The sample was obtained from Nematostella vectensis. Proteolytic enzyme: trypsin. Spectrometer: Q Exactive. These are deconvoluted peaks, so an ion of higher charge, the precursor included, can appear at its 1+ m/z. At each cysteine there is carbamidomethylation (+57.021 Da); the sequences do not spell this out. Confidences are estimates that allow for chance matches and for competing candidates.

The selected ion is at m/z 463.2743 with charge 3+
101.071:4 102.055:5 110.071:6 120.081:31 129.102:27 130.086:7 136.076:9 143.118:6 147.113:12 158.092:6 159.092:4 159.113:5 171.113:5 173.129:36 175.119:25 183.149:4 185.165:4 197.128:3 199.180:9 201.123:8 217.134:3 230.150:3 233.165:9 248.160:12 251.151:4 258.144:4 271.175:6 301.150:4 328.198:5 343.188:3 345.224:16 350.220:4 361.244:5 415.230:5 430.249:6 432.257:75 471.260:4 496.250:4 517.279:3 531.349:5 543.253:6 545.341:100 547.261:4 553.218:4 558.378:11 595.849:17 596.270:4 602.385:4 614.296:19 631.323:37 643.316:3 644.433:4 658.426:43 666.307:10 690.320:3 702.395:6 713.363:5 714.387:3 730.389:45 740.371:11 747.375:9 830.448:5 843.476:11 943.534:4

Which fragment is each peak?
143.118 = internal AV-CO | 158.092 = y1-NH3 | 171.113 = internal AV | 173.129 = internal IS-CO | 175.119 = y1 | 201.123 = internal IS | 258.144 = internal AVS | 271.175 = y2-NH3 | 301.150 = internal VSN | 328.198 = y3-NH3 | 345.224 = y3 | 415.230 = y4-NH3 | 430.249 = b4 | 432.257 = y4 | 517.279 = b5 | 545.341 = y5 | 614.296 = b6-NH3 | 631.323 = b6 | 658.426 = y6 | 702.395 = a7 | 713.363 = b7-NH3 | 730.389 = b7 | 843.476 = b8

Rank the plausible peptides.
KMAVSNVLISGLR - 99%

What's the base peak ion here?
m/z 545.341: y5, the last 5 residues (ISGLR), charge 1+.